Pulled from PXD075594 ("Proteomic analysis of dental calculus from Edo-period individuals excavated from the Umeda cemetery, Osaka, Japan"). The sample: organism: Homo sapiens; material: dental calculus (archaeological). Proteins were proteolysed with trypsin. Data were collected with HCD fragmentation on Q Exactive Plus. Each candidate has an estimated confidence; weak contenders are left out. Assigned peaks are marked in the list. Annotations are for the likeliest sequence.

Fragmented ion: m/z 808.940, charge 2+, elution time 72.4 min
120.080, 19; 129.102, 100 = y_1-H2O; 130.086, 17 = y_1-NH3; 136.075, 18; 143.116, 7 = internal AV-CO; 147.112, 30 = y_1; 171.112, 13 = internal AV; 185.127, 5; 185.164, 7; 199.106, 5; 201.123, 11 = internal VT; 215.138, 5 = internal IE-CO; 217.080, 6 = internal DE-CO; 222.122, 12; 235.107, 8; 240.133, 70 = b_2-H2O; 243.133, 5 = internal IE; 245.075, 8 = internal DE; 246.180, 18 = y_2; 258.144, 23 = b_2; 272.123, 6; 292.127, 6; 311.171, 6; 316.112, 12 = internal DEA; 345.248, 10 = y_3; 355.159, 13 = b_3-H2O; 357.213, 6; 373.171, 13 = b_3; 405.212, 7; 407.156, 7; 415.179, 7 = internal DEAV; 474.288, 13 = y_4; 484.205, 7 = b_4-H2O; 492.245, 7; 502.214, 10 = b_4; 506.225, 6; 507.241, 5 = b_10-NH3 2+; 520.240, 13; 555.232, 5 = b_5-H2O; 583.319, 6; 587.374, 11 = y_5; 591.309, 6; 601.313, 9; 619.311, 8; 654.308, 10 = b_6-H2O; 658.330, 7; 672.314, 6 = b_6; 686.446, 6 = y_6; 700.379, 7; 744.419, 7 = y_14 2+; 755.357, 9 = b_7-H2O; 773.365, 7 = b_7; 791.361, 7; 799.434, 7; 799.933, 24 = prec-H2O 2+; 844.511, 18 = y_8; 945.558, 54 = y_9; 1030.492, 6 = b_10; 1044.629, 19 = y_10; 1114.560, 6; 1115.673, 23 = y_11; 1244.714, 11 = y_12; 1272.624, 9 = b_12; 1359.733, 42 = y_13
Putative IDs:
1. EKDEAVTGTVIEVVK | 99%
Chemical formula: C70H121N17O26 | Theoretical neutral mass: 1615.8669 Da | Explained intensity: 77% | Precursor neutral mass: 1615.865 Da